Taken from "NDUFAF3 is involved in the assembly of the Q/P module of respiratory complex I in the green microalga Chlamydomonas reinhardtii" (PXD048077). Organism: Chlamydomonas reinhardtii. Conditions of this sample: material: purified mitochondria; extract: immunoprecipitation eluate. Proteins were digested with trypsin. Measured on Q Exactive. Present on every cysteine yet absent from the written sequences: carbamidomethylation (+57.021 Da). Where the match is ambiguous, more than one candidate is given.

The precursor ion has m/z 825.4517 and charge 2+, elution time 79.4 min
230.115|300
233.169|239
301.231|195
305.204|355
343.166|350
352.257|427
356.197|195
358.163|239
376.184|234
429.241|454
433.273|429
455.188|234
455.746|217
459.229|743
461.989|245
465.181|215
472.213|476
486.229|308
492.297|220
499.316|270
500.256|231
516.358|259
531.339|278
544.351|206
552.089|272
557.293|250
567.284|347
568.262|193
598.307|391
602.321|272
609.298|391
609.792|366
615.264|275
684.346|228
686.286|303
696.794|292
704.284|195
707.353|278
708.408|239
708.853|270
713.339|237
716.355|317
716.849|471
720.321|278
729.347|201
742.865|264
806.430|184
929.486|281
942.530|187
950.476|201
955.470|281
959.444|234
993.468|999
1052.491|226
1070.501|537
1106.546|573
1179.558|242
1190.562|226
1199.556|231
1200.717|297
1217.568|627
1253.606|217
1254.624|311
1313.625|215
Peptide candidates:
* GLLLFIDEADAFLGR (prob. 90%)
Mass error: +3.9 ppm
Cleavages seen: 4 of 14
Source protein: AAA+ ATPase domain-containing protein (CHLRE_03g144967v5, A0A2K3DV76)
Species: Chlamydomonas reinhardtii
Neutral mass: 1648.889 Da
Annotated peaks: 492.297: y4; 516.358: a5; 544.351: b5; 993.468: y9; 1106.546: y10; 1253.606: y11